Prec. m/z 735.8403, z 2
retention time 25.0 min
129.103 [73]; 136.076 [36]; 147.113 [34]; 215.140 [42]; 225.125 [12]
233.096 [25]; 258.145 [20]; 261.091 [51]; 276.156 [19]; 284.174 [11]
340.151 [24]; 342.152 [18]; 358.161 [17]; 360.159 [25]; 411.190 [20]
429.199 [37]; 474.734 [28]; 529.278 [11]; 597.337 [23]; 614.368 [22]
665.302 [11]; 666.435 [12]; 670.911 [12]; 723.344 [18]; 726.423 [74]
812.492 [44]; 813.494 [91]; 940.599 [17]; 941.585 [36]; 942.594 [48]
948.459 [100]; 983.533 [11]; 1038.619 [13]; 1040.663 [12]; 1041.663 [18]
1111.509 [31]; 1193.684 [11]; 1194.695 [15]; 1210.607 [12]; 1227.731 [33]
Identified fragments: 147.11 y1 +K | 284.17 y2 +H | 723.34 y5 +FYE | 948.46 y7 +PQ | 474.73 y7^2 | 1111.51 y8 +Y | 1210.61 y9 +V | 261.09 b2 +EM | 360.16 b3 +V | 129.10 y1-H2O | 342.15 b3-H2O | 233.10 a2 | 136.08 Y immonium
Peptide: EMVYPQFYEHK (very high)
PTMs: none; Elemental formula: C69H95N15O19S; Error: +0.8 ppm; Cleavages seen: 6 of 10; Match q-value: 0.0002; From protein: O-phosphoserine--tRNA(Cys) ligase (sepS, Q6LZE1); Location: 337-347; Order not fixed by the main ion series: E1-M2, P5-Q6, F7-E9

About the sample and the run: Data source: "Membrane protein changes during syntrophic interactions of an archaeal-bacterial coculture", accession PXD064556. The study's record names Nitratidesulfovibrio vulgaris str. Hildenborough and Methanococcus maripaludis S2. Experimental condition: treatment: monoculture; material: whole cells; medium: CCMA medium, anaerobic, 37 °C; time: stationary phase. Digestion: trypsin. Instrument: Orbitrap Exploris 480; fragmentation: HCD.